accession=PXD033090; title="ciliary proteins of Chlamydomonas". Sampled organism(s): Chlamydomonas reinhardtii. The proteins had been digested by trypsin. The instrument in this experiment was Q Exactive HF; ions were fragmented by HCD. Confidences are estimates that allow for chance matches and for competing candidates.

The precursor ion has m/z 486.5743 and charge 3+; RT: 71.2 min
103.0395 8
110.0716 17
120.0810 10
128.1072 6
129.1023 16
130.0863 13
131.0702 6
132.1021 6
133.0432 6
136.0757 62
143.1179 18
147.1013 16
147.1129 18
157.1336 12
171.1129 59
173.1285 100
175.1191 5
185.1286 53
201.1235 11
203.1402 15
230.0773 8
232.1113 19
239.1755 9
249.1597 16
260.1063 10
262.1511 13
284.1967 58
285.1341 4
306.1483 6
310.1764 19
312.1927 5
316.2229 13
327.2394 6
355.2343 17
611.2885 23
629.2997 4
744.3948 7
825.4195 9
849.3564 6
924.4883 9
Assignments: 147.11 is y1 +K; 310.18 is y2 +Y; 744.39 is y6; 629.30 is y10 2+; 201.12 is b2 +SL; 129.10 is y1-H2O; 130.09 is y1-NH3; 173.13 is a2; 110.07 is imm. H; 120.08 is imm. F; 136.08 is imm. Y
Best candidate: SLNDFHTYAVYK
Confidence in the match: 90%
Calculated mass: 1456.6987 Da | Precursor mass error: +1.6 ppm | Explained intensity: 39% | Measured neutral mass: 1456.701 Da | Residues whose order the peaks leave open: S1-L2, N3-H6, T7-V10